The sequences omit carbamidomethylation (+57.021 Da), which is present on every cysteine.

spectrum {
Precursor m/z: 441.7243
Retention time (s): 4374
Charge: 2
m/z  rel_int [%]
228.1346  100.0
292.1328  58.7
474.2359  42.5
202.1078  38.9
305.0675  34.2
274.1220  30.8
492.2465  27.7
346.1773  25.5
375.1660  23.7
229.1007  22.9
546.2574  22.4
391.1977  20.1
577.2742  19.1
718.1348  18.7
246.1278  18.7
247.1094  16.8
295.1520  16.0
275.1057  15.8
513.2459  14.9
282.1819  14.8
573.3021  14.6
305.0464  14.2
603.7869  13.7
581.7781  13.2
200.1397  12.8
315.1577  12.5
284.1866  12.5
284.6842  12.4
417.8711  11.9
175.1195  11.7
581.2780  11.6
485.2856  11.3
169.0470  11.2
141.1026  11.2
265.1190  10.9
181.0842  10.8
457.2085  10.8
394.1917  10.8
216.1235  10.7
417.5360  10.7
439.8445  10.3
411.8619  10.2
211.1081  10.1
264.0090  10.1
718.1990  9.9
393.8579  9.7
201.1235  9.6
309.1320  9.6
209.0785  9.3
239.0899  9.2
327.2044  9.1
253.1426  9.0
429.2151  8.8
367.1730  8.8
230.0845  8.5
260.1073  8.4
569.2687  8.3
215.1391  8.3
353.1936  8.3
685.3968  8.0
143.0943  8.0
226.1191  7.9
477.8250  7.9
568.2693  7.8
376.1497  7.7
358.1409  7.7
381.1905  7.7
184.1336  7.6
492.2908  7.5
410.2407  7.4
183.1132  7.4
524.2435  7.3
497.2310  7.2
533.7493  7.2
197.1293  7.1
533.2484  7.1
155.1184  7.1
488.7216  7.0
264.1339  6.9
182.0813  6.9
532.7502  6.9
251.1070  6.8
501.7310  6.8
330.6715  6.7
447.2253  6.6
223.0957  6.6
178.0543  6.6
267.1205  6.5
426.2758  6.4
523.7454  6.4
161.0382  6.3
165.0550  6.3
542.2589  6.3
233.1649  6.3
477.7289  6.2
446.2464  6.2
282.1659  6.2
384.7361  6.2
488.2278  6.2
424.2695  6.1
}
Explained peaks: 200.1397 -> a2; 211.1081 -> b2-NH3; 228.1346 -> b2; 274.1220 -> y2-H2O; 292.1328 -> y2; 391.1977 -> b3; 474.2359 -> b4-H2O; 492.2465 -> b4; 573.3021 -> b5-H2O
Best match: VQYTVCI, probability 0.80
Observed mass: 881.434 Da

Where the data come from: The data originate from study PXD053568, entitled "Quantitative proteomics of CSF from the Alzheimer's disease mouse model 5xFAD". Source species: Mus musculus. The study tests how amyloid pathology in the 5xFAD Alzheimer's disease mouse model changes the cerebrospinal fluid proteome, using an improved CSF collection method. CSF from 7-month-old 5xFAD mice and wild-type littermates (n = 5 each) was analysed by label-free LC-MS/MS with both data-dependent and data-independent acquisition. The sample: material: cerebrospinal fluid. Peptides were produced with trypsin as the protease. Run on Q Exactive HF, fragmented with HCD.